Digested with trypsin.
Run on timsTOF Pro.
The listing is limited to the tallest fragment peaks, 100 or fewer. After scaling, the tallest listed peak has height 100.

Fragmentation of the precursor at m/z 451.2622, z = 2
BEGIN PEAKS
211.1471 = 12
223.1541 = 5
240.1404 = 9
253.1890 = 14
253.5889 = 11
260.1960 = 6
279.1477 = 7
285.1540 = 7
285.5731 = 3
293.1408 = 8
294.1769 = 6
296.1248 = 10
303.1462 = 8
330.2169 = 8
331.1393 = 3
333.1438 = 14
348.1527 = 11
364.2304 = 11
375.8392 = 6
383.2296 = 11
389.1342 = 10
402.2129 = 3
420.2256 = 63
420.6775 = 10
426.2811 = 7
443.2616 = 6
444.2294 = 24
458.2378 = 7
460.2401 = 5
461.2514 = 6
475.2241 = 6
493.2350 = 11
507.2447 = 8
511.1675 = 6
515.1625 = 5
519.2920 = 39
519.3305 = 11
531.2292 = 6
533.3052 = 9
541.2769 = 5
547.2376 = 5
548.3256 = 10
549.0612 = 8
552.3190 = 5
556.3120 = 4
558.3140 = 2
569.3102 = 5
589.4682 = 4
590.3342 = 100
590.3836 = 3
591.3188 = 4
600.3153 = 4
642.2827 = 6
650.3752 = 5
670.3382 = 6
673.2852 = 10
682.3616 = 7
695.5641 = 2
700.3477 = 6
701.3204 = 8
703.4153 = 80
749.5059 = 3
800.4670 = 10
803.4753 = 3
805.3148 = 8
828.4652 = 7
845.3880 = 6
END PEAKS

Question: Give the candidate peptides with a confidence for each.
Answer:
1. TPIAVC(cam)LK	0.99

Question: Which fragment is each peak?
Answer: [(260.1960, "y2"), (294.1769, "b3-H2O"), (331.1393, "int(AVC(cam))"), (383.2296, "b4"), (402.2129, "y3-H2O"), (420.2256, "y3"), (444.2294, "int(IAVC(cam))"), (519.2920, "y4"), (541.2769, "int(PIAVC(cam))"), (590.3342, "y5"), (703.4153, "y6"), (800.4670, "y7")]

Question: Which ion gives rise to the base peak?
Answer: m/z 590.3342 represents y5, namely the last 5 residues (AVCLK), charge 1+.